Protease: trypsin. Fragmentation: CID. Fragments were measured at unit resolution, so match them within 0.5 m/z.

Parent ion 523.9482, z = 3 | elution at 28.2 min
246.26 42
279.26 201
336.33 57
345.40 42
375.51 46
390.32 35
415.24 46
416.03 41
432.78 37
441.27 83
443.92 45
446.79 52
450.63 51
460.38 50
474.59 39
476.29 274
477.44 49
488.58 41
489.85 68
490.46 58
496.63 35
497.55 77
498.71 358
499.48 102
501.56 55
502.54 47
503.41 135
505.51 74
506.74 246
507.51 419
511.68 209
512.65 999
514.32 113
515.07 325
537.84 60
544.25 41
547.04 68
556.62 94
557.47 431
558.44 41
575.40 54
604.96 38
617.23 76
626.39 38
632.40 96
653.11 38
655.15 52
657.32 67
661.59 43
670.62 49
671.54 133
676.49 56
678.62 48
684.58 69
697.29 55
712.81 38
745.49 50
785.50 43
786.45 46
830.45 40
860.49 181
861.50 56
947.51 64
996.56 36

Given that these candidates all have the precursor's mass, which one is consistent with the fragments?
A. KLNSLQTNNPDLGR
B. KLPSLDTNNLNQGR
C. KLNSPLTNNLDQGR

Candidate A: KLNSLQTNNPDLGR. b and y ions matched in the spectrum: 12 for A, 1 for B and 1 for C.

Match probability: 98%
Labelled peaks: 345.40 [y3], 460.38 [y4], 557.47 [y5], 671.54 [y6], 443.92 [y8²⁺], 684.58 [b6], 507.51 [b9²⁺], 441.27 [b8-H2O²⁺], 558.44 [y5 13C]